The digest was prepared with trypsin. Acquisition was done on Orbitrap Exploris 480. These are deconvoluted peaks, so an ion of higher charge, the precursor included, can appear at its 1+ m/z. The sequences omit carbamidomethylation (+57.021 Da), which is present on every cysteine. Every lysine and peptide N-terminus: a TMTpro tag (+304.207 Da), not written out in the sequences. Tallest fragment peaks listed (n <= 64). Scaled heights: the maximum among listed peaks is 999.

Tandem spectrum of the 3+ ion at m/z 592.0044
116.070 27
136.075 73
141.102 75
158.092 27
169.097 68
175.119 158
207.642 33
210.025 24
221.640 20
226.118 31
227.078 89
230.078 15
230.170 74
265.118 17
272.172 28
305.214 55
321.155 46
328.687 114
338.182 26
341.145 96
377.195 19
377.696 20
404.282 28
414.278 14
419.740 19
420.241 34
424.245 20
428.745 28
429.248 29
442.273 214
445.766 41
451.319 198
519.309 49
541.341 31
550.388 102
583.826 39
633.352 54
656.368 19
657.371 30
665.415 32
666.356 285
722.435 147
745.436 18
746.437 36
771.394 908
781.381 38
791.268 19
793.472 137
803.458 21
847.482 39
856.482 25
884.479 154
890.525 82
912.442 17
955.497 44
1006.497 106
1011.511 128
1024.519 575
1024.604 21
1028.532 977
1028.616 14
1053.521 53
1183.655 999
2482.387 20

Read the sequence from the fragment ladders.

The precursor sits at m/z 592.0044 with charge 3+, so the neutral mass is 1772.991 Da.

Beginning at water plus a proton (19.018), read the y ions from the C-terminus:
y1 451.319: +432.301 = K(+304.21)
y2 550.388: +99.069 = V
y3 665.415: +115.027 = D
y4 722.435: +57.020 = G
y5 793.472: +71.037 = A
y6 890.525: +97.053 = P
Last y -> MH+ (whole peptide): 883.47 = an unassigned stretch

b fragments, read from the N-terminus, starting with one proton (1.007):
b1 442.273: +441.266 = H with the terminal +304.21
b2 541.341: +99.068 = V
b3 656.368: +115.027 = D
b4 771.394: +115.026 = D
b5 884.479: +113.085 = L/I

The peptide HVDDLPAGDVK is the match, with a theoretical mass of 1772.992 Da. These steps cannot tell L from I.

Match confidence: very high
Fragment assignments:
ion	m/z
b1++	221.64
int. PAG	226.12
intact tag	305.21
b3++	328.69
int. PAGD	341.15
b4-H2O++	377.20
a1+	414.28
b1+	442.27
y6++	445.77
y1+	451.32
b2+	541.34
y2+	550.39
b3+	656.37
y3+	665.42
y4+	722.44
b4+	771.39
y5+	793.47
a5+	856.48
b5+	884.48
y6+	890.53